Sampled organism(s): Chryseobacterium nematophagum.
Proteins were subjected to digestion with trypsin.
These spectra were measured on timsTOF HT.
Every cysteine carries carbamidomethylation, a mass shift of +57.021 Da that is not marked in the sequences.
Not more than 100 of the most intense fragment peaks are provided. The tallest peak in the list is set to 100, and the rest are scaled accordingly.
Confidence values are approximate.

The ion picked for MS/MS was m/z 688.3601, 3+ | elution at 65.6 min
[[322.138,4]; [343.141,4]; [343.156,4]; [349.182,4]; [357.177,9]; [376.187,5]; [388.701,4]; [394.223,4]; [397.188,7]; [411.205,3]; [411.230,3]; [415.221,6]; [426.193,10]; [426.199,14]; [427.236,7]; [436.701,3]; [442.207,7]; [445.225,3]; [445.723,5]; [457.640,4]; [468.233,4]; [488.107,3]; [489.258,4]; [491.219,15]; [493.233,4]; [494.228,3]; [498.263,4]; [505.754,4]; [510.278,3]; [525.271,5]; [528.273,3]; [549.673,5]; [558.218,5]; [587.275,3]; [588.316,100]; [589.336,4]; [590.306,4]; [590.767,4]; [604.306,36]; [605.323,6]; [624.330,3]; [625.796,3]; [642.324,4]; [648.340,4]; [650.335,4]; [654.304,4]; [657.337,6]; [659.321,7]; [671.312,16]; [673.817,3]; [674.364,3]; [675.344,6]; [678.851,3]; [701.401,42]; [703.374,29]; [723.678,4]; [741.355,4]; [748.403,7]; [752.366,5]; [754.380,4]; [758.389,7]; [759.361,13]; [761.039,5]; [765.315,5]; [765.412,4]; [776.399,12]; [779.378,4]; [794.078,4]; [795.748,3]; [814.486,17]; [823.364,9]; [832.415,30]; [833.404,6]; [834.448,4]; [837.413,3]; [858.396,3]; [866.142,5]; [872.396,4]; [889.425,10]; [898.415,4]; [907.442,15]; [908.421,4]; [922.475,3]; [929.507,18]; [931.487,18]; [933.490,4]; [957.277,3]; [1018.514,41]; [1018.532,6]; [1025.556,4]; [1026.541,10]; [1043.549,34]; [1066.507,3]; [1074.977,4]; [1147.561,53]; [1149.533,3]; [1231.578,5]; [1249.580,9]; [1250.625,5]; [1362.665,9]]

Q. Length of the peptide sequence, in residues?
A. Residues: 18.

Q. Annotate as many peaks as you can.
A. 588.316 y5 | 701.401 y6 +I | 814.486 y7 +L | 929.507 y8 +D | 1043.549 y9 +N | 427.236 b4 | 528.273 b5 +T | 675.344 b6 +F | 776.399 b7 +T | 907.442 b8 +M | 1249.580 b11 +IND | 1362.665 b12 +L | 1025.556 y9-18 | 1026.541 y9-17 | 657.337 b6-18 | 758.389 b7-18 | 759.361 b7-17 | 889.425 b8-18 | 1231.578 b11-18 | 343.141 PNM internal | 442.207 PNMV internal

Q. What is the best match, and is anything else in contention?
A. QGLQTFTMINDLIPNMVK (99%)
Probably mixed in: NIESVEVIDGSGR (2+), giving 357.177 b3 | 491.219 y5 | 604.306 y6 | 703.374 y7 | 832.415 y8 | 931.487 y9 | 1018.514 y10 | 1147.561 y11